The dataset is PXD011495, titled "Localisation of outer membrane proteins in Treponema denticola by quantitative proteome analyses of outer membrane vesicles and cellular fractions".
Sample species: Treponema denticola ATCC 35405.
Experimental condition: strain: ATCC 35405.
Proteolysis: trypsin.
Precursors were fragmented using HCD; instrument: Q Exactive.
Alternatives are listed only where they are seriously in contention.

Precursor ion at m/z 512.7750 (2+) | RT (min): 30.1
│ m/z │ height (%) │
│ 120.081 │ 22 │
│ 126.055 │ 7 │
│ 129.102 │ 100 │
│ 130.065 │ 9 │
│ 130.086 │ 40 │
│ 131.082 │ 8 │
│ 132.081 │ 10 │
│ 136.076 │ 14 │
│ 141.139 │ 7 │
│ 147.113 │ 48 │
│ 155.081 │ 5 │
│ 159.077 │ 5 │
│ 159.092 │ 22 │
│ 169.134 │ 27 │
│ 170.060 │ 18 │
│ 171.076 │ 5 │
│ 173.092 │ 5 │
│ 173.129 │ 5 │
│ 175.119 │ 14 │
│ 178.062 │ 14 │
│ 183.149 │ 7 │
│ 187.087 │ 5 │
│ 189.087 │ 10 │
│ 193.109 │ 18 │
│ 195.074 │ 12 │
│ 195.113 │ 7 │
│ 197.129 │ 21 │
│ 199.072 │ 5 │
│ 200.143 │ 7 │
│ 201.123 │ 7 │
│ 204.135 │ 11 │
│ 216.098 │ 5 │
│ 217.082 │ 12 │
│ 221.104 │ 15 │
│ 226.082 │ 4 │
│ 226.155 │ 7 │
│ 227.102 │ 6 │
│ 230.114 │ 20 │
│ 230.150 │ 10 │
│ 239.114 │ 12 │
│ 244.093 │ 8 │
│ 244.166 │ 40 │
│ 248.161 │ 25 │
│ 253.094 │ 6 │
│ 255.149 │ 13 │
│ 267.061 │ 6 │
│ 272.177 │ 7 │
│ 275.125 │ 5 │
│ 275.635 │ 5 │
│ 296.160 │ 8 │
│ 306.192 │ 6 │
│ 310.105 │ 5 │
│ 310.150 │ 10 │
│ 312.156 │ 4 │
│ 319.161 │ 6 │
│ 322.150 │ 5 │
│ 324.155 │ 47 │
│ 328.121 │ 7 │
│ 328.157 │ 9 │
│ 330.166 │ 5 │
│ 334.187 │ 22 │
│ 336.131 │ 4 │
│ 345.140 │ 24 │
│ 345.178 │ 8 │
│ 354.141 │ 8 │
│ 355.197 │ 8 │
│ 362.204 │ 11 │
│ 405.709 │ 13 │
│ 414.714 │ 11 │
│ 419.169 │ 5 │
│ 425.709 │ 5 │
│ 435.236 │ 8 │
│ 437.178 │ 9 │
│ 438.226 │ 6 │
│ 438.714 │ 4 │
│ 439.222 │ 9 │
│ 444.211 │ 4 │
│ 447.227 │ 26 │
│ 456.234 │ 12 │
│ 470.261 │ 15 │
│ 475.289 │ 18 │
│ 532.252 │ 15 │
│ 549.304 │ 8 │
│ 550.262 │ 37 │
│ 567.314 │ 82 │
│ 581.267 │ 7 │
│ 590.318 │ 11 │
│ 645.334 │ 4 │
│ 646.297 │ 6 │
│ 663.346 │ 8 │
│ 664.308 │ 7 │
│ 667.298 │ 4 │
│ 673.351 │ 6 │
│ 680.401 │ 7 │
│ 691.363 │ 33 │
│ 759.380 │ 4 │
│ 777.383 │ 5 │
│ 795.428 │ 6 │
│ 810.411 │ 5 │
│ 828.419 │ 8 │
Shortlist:
#1 [+26.0157]-IGHTDLNTK	fairly high, 85%
#2 anything else	very low, 15%
Mass error: +0.5 ppm; Share of listed intensity explained: 41%; Cleavages seen: 7 of 8; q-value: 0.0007; Protein match: Inosine-5'-monophosphate dehydrogenase (guaB, Q73JB0); Protein positions: 154-162; Organism: Treponema denticola; Order not shown by the fragments: I1-G2
Peaks accounted for:
y(1)-H2O	129.102
y(1)-NH3	130.086
y(1)	147.113
a(2)	169.134
b(2)	197.129
y(2)-H2O	230.150
y(2)	248.161
b(5)²⁺	275.635
a(3)	306.192
internal-TDL-H2O	312.156
internal-TDL	330.166
b(3)	334.187
internal-HTD-H2O	336.131
y(3)-NH3	345.178
internal-HTD	354.141
y(3)	362.204
y(7)-H2O²⁺	405.709
y(7)²⁺	414.714
b(4)	435.236
internal-TDLN	444.211
y(4)	475.289
b(5)-H2O	532.252
b(5)	550.262
y(5)	590.318
b(6)-H2O	645.334
b(6)	663.346
y(6)-H2O	673.351
y(6)	691.363
b(7)-H2O	759.380
b(7)	777.383
y(7)-H2O	810.411
y(7)	828.419